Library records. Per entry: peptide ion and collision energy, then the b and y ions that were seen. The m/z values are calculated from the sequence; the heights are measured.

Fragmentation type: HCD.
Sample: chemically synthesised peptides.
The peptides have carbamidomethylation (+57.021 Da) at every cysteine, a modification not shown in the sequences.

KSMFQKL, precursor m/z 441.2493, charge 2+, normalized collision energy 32
132.102 (54) = y1,
216.134 (12) = b2,
260.197 (100) = y2,
347.175 (8) = b3,
388.255 (12) = y3,
494.243 (29) = b4,
535.324 (21) = y4,
622.302 (29) = b5,
666.364 (21) = y5,
750.397 (25) = b6,
753.396 (71) = y6

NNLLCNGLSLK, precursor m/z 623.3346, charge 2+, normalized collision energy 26
147.113 (7) = y1,
229.093 (74) = b2,
260.197 (4) = y2,
342.177 (62) = b3,
347.229 (16) = y3,
452.750 (1) = y8(2+),
455.261 (9) = b4,
460.313 (2) = y4,
509.292 (4) = y9(2+),
517.334 (6) = y5,
566.313 (1) = y10(2+),
631.377 (17) = y6,
791.408 (94) = y7,
904.492 (100) = y8,
1017.576 (45) = y9

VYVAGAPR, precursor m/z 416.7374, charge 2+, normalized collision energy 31
175.119 (4) = y1,
263.139 (42) = b2,
272.172 (5) = y2,
343.209 (3) = y3,
362.207 (3) = b3,
400.230 (34) = y4,
471.267 (81) = y5,
570.336 (100) = y6,
733.399 (20) = y7

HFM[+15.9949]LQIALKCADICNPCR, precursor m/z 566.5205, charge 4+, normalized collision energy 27
175.119 (9) = y1,
216.605 (17) = y3(2+),
285.135 (7) = b2,
335.150 (2) = y2,
337.160 (14) = b5(2+),
353.642 (4) = y5(2+),
393.702 (4) = b6(2+),
420.219 (2) = b10(3+),
432.202 (81) = y3,
545.254 (12) = b4,
546.245 (65) = y4,
647.279 (3) = y10(2+),
665.344 (3) = b11(2+),
673.313 (21) = b5,
703.820 (8) = y11(2+),
706.276 (35) = y5,
722.857 (100) = b12(2+),
739.339 (13) = y12(2+),
779.399 (18) = b13(2+),
786.397 (16) = b6,
795.881 (13) = y13(2+),
819.360 (3) = y6,
857.434 (11) = b7,
859.910 (4) = y14(2+),
970.518 (23) = b8,
1165.455 (3) = y9

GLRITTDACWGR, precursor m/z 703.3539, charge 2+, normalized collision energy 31
171.113 (11) = b2,
175.119 (15) = y1,
232.140 (3) = y2,
327.214 (21) = b3,
379.214 (2) = b7(2+),
414.732 (3) = b8(2+),
418.220 (5) = y3,
440.298 (3) = b4,
541.346 (2) = b5,
578.250 (4) = y4,
618.301 (6) = y10(2+),
642.393 (3) = b6,
649.287 (100) = y5,
674.843 (3) = y11(2+),
757.420 (85) = b7,
764.314 (10) = y6,
828.457 (11) = b8,
865.362 (17) = y7,
966.410 (32) = y8,
988.488 (21) = b9,
1079.494 (32) = y9,
1174.567 (5) = b10,
1231.589 (9) = b11

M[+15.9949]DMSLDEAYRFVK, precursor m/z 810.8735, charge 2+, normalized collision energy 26
147.113 (27) = y1,
263.070 (45) = b2,
393.250 (9) = y3,
394.110 (45) = b3,
481.142 (18) = b4,
549.351 (9) = y4,
614.752 (27) = b10(2+),
679.842 (100) = y11(2+),
688.286 (27) = b11(2+),
709.253 (18) = b6,
712.414 (18) = y5,
783.451 (27) = y6,
912.494 (45) = y7,
1027.521 (45) = y8,
1140.605 (27) = y9,
1227.637 (45) = y10,
1358.677 (9) = y11,
1474.634 (18) = b12

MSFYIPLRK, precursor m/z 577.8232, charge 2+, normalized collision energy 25
147.113 (2) = y1,
219.080 (16) = b2,
303.214 (1) = y2,
366.148 (17) = b3,
395.253 (3) = y6(2+),
416.298 (1) = y3,
468.787 (44) = y7(2+),
504.770 (1) = b8(2+),
512.303 (26) = y8(2+),
513.351 (100) = y4,
529.212 (22) = b4,
626.435 (37) = y5,
642.296 (8) = b5,
789.498 (35) = y6,
936.567 (17) = y7,
1008.534 (2) = b8,
1023.599 (14) = y8

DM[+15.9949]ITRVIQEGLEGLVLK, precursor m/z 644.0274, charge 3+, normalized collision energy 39
147.113 (72) = y1,
260.197 (95) = y2,
263.070 (100) = b2,
317.155 (53) = b5(2+),
359.265 (41) = y3,
366.689 (16) = b6(2+),
376.154 (6) = b3,
472.349 (9) = y4,
477.201 (5) = b4,
487.260 (9) = b8(2+),
529.371 (47) = y5,
551.782 (4) = b9(2+),
580.292 (6) = b10(2+),
633.302 (48) = b5,
658.413 (45) = y6,
732.371 (59) = b6,
771.497 (18) = y7,
777.964 (20) = y14(2+),
828.519 (38) = y8,
834.506 (32) = y15(2+),
845.455 (43) = b7,
957.562 (27) = y9,
973.514 (11) = b8,
1085.620 (7) = y10,
1159.578 (9) = b10